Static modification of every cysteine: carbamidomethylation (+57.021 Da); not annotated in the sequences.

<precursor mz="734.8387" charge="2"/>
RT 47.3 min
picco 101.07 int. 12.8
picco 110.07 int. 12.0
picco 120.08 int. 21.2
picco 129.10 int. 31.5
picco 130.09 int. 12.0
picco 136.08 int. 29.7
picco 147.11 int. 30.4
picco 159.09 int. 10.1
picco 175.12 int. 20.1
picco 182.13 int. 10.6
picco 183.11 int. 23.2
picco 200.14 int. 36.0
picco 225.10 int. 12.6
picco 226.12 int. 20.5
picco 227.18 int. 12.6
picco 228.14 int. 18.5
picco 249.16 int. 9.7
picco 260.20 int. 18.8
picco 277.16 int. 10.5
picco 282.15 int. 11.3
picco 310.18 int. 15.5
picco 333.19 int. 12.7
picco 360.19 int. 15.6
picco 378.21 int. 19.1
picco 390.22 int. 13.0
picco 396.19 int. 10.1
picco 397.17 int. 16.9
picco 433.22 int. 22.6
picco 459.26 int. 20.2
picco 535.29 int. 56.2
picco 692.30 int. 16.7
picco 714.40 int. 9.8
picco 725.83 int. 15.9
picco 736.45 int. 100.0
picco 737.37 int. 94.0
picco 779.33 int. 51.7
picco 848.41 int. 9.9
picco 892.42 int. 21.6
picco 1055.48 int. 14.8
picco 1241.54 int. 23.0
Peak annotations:
- y_1, 175.12
- y_4, 433.22
- y_7, 692.30
- y_8, 779.33
- y_9, 892.42
- y_10, 1055.48
- y_12, 1241.54
- b_2, 228.14
- b_3-NH3, 282.15
- b_4-H2O, 396.19
- a_1, 101.07
- a_2, 200.14
- precursor-H2O++, 725.83
- Imm-Y, 136.08
Leading candidate: QVADYISGSDGSNR (prob. 0.99)
Mods: none
Theoretical neutral mass: 1467.6590 Da
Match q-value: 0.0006
Source protein: 3-hydroxyisobutyryl-CoA hydrolase (EHD3, Q5AI24)
Taxon: Candida albicans
Measured neutral mass: 1467.663 Da
Stretches of unproven order: Q1-V2, A3-D4, G8-D10, G11-N13

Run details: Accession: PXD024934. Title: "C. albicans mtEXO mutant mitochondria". The sample was taken from Candida albicans. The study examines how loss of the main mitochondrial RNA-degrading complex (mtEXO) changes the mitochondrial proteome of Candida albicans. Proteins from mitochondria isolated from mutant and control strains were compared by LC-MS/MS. Conditions of this sample: material: isolated mitochondria; extract: FASP trypsin digest. Digest: trypsin. The measurements used LTQ Orbitrap Elite as the mass spectrometer and HCD for fragmentation.